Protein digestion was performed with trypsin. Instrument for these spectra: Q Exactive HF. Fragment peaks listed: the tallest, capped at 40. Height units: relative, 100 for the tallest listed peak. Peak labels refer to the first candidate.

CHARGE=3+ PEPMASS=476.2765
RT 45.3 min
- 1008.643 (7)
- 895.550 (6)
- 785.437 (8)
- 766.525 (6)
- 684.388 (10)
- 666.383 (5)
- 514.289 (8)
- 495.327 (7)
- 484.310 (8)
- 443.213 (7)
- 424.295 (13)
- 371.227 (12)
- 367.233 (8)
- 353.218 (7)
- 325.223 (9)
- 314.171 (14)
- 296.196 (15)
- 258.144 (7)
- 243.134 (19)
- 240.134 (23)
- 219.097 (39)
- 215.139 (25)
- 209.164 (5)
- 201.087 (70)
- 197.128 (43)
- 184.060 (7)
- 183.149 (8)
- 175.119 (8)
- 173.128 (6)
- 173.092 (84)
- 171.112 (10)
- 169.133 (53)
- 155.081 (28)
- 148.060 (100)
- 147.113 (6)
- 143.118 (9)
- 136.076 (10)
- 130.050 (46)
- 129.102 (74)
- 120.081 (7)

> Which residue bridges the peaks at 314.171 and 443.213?
The spacing of 129.042 matches glutamate (E), whose residue mass is 129.043.

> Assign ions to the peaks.
m/z 148.060: y1 +E
m/z 219.097: y2 +A
m/z 514.289: y5 +PVV
m/z 201.087: b2 +AE
m/z 314.171: b3 +L
m/z 443.213: b4 +E
m/z 684.388: b6 +KL
m/z 785.437: b7 +T
m/z 130.050: y1-H2O
m/z 666.383: b6-H2O
m/z 173.092: a2
m/z 143.118: internal VA-CO
m/z 169.133: internal PV-CO
m/z 171.112: internal VA
m/z 197.128: internal PV
m/z 215.139: internal LT
m/z 240.134: internal EK-H2O
m/z 243.134: internal EL
m/z 258.144: internal EK
m/z 296.196: internal PVV
m/z 325.223: internal KPV
m/z 353.218: internal LEK-H2O
m/z 367.233: internal PVVA
m/z 371.227: internal LEK
m/z 484.310: internal LEKL

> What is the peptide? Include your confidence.
AELEKLTKPVVAE, near certain

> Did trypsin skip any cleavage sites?
1; cleavage was missed after K5.

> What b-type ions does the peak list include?
b2, b3, b4, b6 and b7.